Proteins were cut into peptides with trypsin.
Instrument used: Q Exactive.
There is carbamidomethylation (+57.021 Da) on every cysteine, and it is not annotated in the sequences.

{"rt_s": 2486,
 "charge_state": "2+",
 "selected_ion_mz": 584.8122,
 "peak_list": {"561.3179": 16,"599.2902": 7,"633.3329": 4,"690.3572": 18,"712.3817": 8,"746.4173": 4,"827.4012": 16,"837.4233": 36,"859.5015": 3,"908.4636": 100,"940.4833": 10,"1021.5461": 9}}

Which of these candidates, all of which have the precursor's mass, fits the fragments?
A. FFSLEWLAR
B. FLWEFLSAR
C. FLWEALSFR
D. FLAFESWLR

D
b and y ions that find a matching peak: 1 for A, 2 for B, 2 for C and 5 for D.

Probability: 0.99
Annotated peaks: {"y4": 561.3179, "y5": 690.3572, "y6": 837.4233, "y7": 908.4636, "y8": 1021.5461}